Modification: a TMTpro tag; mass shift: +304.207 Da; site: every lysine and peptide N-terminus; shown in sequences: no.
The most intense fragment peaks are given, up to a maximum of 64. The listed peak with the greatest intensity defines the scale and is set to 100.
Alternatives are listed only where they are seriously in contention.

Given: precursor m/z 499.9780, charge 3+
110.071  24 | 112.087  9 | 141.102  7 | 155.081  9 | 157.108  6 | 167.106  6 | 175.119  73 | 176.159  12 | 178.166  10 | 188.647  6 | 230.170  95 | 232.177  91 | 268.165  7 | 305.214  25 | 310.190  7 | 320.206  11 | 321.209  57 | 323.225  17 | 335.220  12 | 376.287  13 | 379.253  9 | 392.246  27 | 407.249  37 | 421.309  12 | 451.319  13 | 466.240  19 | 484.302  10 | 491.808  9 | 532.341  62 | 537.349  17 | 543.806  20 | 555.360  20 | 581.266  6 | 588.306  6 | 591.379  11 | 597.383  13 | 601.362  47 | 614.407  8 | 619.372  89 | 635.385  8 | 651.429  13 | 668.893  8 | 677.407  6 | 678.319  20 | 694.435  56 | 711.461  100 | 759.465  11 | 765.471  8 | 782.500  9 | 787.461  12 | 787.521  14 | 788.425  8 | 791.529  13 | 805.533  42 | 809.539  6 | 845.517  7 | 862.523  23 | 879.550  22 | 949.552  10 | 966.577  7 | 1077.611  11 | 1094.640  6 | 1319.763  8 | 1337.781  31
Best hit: VQSPAPGLLRR (prob. 99%)
Modifications: only the fixed ones | Share of listed intensity explained: 48% | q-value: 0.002 | Source protein: Sodium/glucose cotransporter 2 (Slc5a2, Q923I7) | Position in protein: 598-608 | Measured neutral mass: 1496.912 Da | Termini: one end was not made by the enzyme
Fragment matches:
112.087,R-NH3 immonium
155.081,int PG
157.108,y1-H2O
175.119,y1
268.165,int PGL
305.214,intact tag
376.287,a1
532.341,b2
537.349,int PGLLR
591.379,a3
597.383,y5-NH3
601.362,b3-H2O
614.407,y5
619.372,b3
694.435,y6-NH3
711.461,y6
759.465,a5
765.471,y7-NH3
782.500,y7
787.461,b5
862.523,y8-NH3
879.550,y8
949.552,y9-NH3
966.577,y9
1077.611,y10-NH3
1094.640,y10

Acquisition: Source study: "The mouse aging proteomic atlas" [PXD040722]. Organism(s): Mus musculus. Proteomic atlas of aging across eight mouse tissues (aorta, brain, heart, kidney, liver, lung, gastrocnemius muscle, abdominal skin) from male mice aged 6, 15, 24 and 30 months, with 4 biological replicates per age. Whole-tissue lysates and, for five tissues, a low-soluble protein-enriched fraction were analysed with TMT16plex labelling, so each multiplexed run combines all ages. The sample: strain: C57BL/6J; genotype: wild type; mixed in run: ages 6, 15, 24 and 30 months. Cleaved with trypsin. Data acquired on Orbitrap Fusion Lumos.